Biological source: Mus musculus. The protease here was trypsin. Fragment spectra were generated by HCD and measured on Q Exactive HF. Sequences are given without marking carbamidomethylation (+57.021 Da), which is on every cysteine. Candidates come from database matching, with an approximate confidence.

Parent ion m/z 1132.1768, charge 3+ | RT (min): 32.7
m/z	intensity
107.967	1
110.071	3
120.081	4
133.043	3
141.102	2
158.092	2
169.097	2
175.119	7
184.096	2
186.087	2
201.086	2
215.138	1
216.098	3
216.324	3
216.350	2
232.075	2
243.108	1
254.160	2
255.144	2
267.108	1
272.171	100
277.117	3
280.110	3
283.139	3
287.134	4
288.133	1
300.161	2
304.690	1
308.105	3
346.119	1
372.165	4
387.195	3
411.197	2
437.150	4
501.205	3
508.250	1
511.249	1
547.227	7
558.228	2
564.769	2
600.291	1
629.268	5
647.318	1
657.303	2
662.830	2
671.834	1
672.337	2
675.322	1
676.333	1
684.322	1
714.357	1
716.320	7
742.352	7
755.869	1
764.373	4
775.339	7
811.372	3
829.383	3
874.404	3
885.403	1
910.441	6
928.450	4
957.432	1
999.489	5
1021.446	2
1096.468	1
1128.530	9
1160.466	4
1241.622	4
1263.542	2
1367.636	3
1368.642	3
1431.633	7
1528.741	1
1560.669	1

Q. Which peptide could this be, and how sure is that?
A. AYHEQLSVAEITNACFEPANQM(ox)VK(succ)CDPR (very strong)

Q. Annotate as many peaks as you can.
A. 110.07 [immonium H], 120.08 [immonium F], 133.04 [immonium C(cam)], 141.10 [internal PA-28], 158.09 [y1-17], 169.10 [internal PA], 175.12 [y1], 186.09 [internal NA], 201.09 [internal AE], 215.14 [internal IT], 216.10 [internal TN], 232.08 [internal AC], 243.11 [internal NQ], 254.16 [y2-18], 255.14 [y2-17], 267.11 [internal HE], 272.17 [y2], 277.12 [internal FE], 280.11 [internal CF-28], 283.14 [internal PAN], 287.13 [internal TNA], 308.11 [internal CF], 346.12 [internal NAC], 372.17 [b3], 387.20 [y3], 411.20 [internal PANQ], 437.15 [internal CFE], 501.21 [b4], 508.25 [internal HEQL], 547.23 [y4], 558.23 [internal YHEQ], 564.77 [b10^2+], 629.27 [b5], 657.30 [internal PANQM(ox)V], 662.83 [b12-18^2+], 671.83 [b12^2+], 672.34 [b12^2+ iso1], 684.32 [y11-64^2+], 714.36 [a6], 716.32 [y11^2+], 742.35 [b6], 764.37 [b14^2+], 775.34 [y5], 811.37 [b7-18], 829.38 [b7], 874.40 [y6], 910.44 [b8-18], 928.45 [b8], 999.49 [b9], 1021.45 [y7], 1128.53 [b10], 1241.62 [b11], 1263.54 [y9], 1367.64 [y11-64], 1368.64 [y11-64 iso1], 1431.63 [y11], 1560.67 [y12]

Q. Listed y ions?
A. y1, y2, y3, y4, y5, y6, y7, y9, y11 and y12.

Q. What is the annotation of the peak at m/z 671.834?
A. m/z 671.834 = b12^2+; the first 12 residues (AYHEQLSVAEIT), charge 2+.

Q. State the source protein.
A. Tubulin alpha-1A chain (Tuba1a, P68369), residues 281 to 308 (other genes whose proteins hold it: 4).

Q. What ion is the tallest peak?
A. What appears at m/z 272.171 is y2, namely the last 2 residues (PR), charge 1+.